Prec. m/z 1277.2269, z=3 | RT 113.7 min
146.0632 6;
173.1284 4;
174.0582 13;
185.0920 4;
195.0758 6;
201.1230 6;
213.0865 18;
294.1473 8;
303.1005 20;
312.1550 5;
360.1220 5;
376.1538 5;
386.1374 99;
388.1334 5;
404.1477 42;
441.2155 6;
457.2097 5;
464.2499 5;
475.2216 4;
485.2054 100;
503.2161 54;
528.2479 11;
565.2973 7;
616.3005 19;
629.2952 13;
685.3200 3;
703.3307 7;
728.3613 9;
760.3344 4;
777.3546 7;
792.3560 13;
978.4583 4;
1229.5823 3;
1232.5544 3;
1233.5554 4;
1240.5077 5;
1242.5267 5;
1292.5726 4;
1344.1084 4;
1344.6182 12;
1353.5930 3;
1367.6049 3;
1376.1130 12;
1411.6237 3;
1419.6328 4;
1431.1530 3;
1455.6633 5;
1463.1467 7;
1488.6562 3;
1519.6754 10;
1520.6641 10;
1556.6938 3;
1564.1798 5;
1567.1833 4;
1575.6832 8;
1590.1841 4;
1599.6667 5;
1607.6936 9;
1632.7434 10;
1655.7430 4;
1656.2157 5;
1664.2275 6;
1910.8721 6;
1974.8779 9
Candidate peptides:
#1 [Acetyl]-METVISSDSSPAVENEHPQETPESNNSVYTSFM[Oxidation]K: firm
Modified residues: acetylation on the N-terminus and oxidation on M33
Chemical formula: C160H245N41O64S2
Precursor mass error: -0.8 ppm
Intensity explained: 85%
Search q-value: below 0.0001
Protein's organism: Homo sapiens
Precursor neutral mass: 3828.659 Da
Residues whose order the peaks leave open: P11-V13, E14-H17, P18-T21, P22-N26, S27-V28, M33-K34
Ion assignments:
  294.1473 y2
  441.2155 y3
  528.2479 y4
  629.2952 y5
  792.3560 y6
  978.4583 y8
  1519.6754 y13
  760.3344 y13 2+
  1974.8779 y17
  1242.5267 y21 2+
  1376.1130 y24 2+
  1419.6328 y25 2+
  1463.1467 y26 2+
  1520.6641 y27 2+
  1564.1798 y28 2+
  1607.6936 y29 2+
  1664.2275 y30 2+
  174.0582 b1
  303.1005 b2
  404.1477 b3
  503.2161 b4
  616.3005 b5
  703.3307 b6
  464.2499 y4-CH4SO
  565.2973 y5-CH4SO
  728.3613 y6-CH4SO
  1229.5823 y11-CH4SO
  1455.6633 y13-CH4SO
  1910.8721 y17-CH4SO
  1344.1084 y24-CH4SO 2+
  1367.6049 y24-NH3 2+
  1431.1530 y26-CH4SO 2+
  1488.6562 y27-CH4SO 2+
  1575.6832 y29-CH4SO 2+
  386.1374 b3-H2O
  485.2054 b4-H2O
  685.3200 b6-H2O
  146.0632 a1
  376.1538 a3
  475.2216 a4
  173.1284 internal-TV-CO
  185.0920 internal-SP
  201.1230 internal-TV
  1344.6182 y24-CH4SO 2+ iso1

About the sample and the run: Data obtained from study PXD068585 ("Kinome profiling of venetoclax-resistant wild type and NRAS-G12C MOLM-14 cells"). Species: Homo sapiens. Recorded for this sample: strain: MOLM-14; material: cells; genotype: NRAS G12C; extract: multiplexed kinase inhibitor bead enrichment. The digest was prepared with trypsin. Mass spectrometer Q Exactive HF, fragmentation HCD.